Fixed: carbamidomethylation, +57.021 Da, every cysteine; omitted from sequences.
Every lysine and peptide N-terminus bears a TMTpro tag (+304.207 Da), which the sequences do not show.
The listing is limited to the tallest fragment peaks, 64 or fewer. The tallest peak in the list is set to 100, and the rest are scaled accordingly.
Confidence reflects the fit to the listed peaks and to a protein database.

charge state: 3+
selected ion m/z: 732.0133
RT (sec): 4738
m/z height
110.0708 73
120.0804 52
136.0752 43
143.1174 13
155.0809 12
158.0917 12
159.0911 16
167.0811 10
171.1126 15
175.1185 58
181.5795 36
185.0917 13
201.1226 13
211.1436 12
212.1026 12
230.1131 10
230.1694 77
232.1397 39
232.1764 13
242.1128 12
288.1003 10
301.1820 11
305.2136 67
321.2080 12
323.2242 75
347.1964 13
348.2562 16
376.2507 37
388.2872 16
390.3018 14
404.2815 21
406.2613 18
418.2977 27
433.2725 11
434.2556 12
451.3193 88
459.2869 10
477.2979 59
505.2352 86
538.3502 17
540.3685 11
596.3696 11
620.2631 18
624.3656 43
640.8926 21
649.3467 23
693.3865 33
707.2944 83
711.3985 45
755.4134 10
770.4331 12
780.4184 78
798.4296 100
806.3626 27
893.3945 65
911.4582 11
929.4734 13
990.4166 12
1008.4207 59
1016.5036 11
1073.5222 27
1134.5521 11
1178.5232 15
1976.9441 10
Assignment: ATFSSMSGLDSVSDSGEGR (near certain, 99%)
Mods: only the fixed ones; Formula: C83[13C]7H145N23[15N]2O36S; Calculated mass: 2193.0180 Da; Precursor mass error: +0.0 ppm; Bonds covered: 16 of 18; Protein match: LIM domain only 7 (Lmo7, A0AAQ4VMW3); Location: 1000-1018; Species: Mus musculus; Order not fixed by the main ion series: S15-E17
Annotated peaks:
  798.43 b5
  505.24 y5
  707.29 y7
  780.42 b5-H2O
  305.21 whole tag
  893.39 y9
  1008.42 y10
  477.30 b2
  175.12 y1
  120.08 imm. F
  711.40 b4
  624.37 b3
  232.14 y2
  376.25 b1
  693.39 b4-H2O
  806.36 y8
  1073.52 b8
  620.26 y6
  348.26 a1
  171.11 int(GL)
  1178.52 y12
  143.12 int(GL-CO)
  929.47 b6
  770.43 a5
  158.09 y1-NH3
  990.42 y10-H2O
  911.46 b6-H2O
  1016.50 b7
  596.37 a3
  459.29 b2-H2O

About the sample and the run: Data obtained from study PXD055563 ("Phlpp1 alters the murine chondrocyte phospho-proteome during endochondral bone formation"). Biological source: Mus musculus. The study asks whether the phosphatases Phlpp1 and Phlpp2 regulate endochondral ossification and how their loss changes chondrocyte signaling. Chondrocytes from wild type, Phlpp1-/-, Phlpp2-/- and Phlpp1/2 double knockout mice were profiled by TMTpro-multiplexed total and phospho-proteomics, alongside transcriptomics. Recorded for this sample: material: chondrocytes; extract: total protein (unenriched); fraction: 12. The proteins underwent trypsin digestion. Spectra from Orbitrap Fusion Lumos.